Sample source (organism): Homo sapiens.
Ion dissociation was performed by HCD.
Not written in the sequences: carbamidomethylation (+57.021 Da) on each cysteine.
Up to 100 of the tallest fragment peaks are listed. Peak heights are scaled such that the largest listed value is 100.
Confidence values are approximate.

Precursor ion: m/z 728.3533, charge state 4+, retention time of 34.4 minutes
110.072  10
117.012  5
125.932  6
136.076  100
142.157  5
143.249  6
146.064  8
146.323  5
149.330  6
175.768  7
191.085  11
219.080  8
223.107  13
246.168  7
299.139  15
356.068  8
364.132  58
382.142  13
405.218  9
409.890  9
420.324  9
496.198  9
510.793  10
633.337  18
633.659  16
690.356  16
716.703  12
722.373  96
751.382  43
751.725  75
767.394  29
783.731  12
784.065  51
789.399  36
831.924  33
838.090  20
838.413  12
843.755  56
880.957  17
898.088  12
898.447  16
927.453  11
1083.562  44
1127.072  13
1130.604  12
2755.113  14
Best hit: MSYYNSPGLHVQHMGTSHGITRPSPR [probable]
Modifications: none
Formula: C125H192N40O37S2
Matched intensity: 52%
Bonds covered: 9 of 25
Protein's organism: Homo sapiens
Ions assigned:
ion	m/z
immonium Y	136.08
y20+++	722.37
b3-H2O	364.13
y23+++	843.76
y21+++	751.38
y22+++	789.40
y14++	767.39
y12++	633.34
y16++	880.96
y13-NH3++	690.36
b3	382.14
a2	191.09
immonium H	110.07
y9++	510.79
b2	219.08